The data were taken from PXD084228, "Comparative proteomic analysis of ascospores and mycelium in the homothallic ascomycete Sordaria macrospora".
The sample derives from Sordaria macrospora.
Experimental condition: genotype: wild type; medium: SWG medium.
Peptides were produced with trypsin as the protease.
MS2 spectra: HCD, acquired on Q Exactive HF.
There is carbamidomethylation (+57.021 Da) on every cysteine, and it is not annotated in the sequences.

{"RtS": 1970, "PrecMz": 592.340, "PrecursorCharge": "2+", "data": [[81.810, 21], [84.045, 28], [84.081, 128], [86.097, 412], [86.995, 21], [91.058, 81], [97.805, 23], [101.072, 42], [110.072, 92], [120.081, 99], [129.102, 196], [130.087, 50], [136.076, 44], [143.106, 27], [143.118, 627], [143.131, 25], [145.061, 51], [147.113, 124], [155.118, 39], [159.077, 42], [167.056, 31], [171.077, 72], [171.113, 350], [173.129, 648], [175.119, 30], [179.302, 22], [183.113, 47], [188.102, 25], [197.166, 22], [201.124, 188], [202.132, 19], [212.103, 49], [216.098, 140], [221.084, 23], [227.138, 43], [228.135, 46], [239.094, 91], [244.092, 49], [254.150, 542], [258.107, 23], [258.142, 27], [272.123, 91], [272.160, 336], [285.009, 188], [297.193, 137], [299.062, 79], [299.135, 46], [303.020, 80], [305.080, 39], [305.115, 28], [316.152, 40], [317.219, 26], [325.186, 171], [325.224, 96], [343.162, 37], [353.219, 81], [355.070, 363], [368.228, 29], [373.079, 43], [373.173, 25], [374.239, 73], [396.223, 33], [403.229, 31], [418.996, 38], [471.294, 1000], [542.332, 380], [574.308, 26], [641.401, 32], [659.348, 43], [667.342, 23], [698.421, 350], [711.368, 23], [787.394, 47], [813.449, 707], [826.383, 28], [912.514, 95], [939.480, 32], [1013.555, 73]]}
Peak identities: 147.113 -> y(1), 317.219 -> y(3), 374.239 -> y(4), 471.294 -> y(5), 542.332 -> y(6), 641.401 -> y(7), 698.421 -> y(8), 813.449 -> y(9), 912.514 -> y(10), 1013.555 -> y(11), 171.113 -> b(2), 272.160 -> b(3), 129.102 -> y(1)-H2O, 130.087 -> y(1)-NH3, 254.150 -> b(3)-H2O, 353.219 -> b(4)-H2O, 143.118 -> a(2), 173.129 -> internal-TV-CO, 183.113 -> internal-TV-H2O, 201.124 -> internal-TV, 212.103 -> internal-PGG, 228.135 -> internal-GVA, 272.123 -> internal-VN[Deamidated]G, 316.152 -> internal-TVN[Deamidated], 325.186 -> internal-GVAP, 343.162 -> internal-N[Deamidated]GVA, 373.173 -> internal-TVN[Deamidated]G, 84.081 -> K-NH3 immonium, 86.097 -> L/I immonium
Proposed sequence: GITVN[Deamidated]GVAPGGIK, almost certain, 99%
Mods: deamidation on N5; Molecular formula: C52H90N14O17; Monoisotopic mass: 1182.6608 Da; Bonds covered: 10 of 12; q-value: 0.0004; Order not shown by the fragments: G1-I2, G11-I12